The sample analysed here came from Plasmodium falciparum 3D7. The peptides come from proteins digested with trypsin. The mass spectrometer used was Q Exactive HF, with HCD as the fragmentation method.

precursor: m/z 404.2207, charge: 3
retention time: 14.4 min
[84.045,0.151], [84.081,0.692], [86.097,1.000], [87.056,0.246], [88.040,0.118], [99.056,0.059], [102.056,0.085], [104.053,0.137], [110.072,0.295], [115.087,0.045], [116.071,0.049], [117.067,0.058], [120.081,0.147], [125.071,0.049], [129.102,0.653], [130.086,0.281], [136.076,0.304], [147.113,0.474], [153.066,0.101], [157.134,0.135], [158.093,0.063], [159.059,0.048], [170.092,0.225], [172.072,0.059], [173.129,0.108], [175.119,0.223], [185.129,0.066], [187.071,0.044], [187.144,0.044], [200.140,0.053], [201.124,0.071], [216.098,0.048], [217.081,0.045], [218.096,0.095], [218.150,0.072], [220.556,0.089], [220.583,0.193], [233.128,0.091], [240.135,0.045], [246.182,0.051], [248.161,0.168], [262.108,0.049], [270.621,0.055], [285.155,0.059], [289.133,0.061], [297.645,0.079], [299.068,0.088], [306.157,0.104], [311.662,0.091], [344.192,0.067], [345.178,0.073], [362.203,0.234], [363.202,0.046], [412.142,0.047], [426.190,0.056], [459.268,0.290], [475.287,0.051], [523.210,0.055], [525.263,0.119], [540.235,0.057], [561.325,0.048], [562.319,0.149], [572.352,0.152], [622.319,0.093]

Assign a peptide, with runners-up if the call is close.
KC[Carbamidomethyl]HNVIGNIR
Confidence in the match: 99%
Also possible: none

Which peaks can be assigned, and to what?
84.081 -> imm(K-17), 86.097 -> imm(L/I), 87.056 -> imm(N), 110.072 -> imm(H), 158.093 -> y1-17, 175.119 -> y1, 262.108 -> b4-17^2, 270.621 -> b4^2, 285.155 -> internal IGN, 289.133 -> b2, 412.142 -> internal C[Carbamidomethyl]HN, 426.190 -> b3, 459.268 -> y4, 523.210 -> b4-17, 540.235 -> b4, 572.352 -> y5

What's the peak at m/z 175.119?
Ion y1 is the peak at m/z 175.119: the last residue (R), charge 1+.

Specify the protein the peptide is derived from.
High molecular weight rhoptry protein 2 (RhopH2, C0H571), residues 70 to 79.

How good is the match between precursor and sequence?
Theoretical m/z 404.2206; mass error +0.2 ppm.